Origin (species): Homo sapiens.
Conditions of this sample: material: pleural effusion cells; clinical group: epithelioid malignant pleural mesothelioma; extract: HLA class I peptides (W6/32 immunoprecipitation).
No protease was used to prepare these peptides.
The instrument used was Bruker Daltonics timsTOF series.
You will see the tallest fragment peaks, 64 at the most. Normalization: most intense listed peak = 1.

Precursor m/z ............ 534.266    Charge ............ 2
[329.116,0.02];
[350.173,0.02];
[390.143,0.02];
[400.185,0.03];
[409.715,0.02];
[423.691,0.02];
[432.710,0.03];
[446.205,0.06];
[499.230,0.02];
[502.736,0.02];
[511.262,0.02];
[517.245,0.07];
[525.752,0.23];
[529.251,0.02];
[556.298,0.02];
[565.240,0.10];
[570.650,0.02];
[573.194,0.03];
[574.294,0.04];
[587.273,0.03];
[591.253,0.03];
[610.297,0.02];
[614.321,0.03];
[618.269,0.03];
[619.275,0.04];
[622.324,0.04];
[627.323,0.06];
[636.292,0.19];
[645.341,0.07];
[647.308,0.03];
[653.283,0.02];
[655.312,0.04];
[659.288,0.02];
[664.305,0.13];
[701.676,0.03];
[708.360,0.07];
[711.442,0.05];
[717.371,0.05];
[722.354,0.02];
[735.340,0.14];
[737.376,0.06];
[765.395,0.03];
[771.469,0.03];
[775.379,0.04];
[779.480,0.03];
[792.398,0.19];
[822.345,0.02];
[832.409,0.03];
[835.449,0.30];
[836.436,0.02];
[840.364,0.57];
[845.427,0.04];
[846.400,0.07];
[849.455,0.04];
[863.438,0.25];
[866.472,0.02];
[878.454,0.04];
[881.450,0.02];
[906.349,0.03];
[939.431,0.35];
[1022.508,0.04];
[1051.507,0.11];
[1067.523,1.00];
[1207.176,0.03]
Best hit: KVCDKAFAW [confident, 99%]
Chemical formula: C50H74N12O12S; Calculated monoisotopic mass: 1066.5270 Da; Share of listed intensity explained: 63%; Bonds covered: 7 of 8; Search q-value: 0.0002; Protein's organism: Homo sapiens; Measured neutral mass: 1066.517 Da; Order taken from the database: C3-D4
Interpreted peaks: 446.21 b4+, 525.75 parent-NH3++, 556.30 b5-H2O+, 574.29 b5+, 622.32 y5+, 627.32 b6-H2O+, 645.34 b6+, 775.38 b7-NH3+, 792.40 b7+, 822.35 y7-H2O+, 835.45 a8+, 840.36 y7+, 845.43 b8-H2O+, 846.40 b8-NH3+, 863.44 b8+, 939.43 y8+, 1067.52 parent+